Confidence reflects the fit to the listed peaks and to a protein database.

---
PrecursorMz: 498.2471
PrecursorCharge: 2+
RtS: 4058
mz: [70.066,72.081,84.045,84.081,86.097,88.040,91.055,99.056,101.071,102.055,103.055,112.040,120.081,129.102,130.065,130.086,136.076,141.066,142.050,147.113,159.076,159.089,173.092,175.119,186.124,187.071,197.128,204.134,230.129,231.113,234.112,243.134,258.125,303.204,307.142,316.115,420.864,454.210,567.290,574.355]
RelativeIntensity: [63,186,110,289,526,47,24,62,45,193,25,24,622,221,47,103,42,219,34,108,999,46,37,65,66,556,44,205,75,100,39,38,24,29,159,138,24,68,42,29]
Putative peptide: DAELIFCGK 99%
Mass error: +0.3 ppm; Matched intensity: 78%; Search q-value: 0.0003; Precursor neutral mass: 994.480 Da
Peak assignments: 159.076 -> a2; 120.081 -> F immonium; 187.071 -> b2; 86.097 -> L/I immonium; 84.081 -> K-NH3 immonium; 129.102 -> y1-H2O; 204.134 -> y2; 102.055 -> E immonium; 307.142 -> y3; 316.115 -> b3; 84.045 -> E-H2O immonium; 147.113 -> y1; 130.086 -> y1-NH3; 454.210 -> y4; 186.124 -> y2-H2O; 88.040 -> a1; 567.290 -> y5; 243.134 -> internal EL

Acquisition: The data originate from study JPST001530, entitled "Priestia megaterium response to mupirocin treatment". Sample origin: Priestia megaterium NBRC 15308 = ATCC 14581. Protease for the digest: trypsin. MS/MS acquired on Q Exactive.